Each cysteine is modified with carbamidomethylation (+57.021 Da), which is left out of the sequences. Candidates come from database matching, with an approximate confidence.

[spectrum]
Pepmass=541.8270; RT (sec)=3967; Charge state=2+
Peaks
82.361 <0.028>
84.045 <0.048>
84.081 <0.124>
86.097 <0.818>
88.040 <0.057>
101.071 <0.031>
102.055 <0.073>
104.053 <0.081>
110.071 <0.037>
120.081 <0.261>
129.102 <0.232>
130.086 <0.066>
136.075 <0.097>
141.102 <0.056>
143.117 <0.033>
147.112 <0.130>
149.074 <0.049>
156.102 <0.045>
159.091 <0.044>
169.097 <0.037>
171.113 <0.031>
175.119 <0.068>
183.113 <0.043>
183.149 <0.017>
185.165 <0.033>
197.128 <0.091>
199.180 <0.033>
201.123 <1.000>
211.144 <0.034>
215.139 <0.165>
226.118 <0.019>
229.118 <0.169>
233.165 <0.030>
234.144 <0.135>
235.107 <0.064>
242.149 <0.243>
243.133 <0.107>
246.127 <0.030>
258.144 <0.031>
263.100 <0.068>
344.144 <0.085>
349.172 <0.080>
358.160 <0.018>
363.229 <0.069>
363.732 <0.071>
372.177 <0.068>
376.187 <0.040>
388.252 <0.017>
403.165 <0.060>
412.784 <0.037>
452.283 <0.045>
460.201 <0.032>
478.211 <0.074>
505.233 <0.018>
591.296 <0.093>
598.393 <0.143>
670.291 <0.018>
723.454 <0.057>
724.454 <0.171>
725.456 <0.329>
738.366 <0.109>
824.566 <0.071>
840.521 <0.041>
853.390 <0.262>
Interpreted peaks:
ion	m/z
imm(E-H2O)	84.045
imm(K-NH3)	84.081
imm(L/I)	86.097
imm(Q)	101.071
imm(E)	102.055
y1-H2O	129.102
y1-NH3	130.086
y1	147.112
a2	215.139
b2	243.133
y2-NH3	258.144
b3	372.177
y3	388.252
int PLLQ	452.283
y5	598.393
y7	840.521
Interpretation: LEEIPLLQK - 0.99
Calculated mass: 1081.6383 Da; Precursor error: +1.0 ppm; Bonds covered: 5 of 8; From protein: Eukaryotic translation initiation factor 3 subunit A (100116055, A0A7M7GFH7); Protein positions: 704-712; Observed mass: 1081.639 Da
Likely co-fragmented peptide: DIDFLEDSK/2 at m/z 541.26, with b2 229.118, y2 234.144, b3 344.144, y3 349.172, y4 478.211, y5 591.296, y6 738.366, y7 853.390

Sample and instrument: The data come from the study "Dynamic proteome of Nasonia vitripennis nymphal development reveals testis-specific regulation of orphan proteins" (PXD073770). The sample was taken from Nasonia vitripennis. The proteins underwent trypsin digestion. Spectrometer: Q Exactive HF.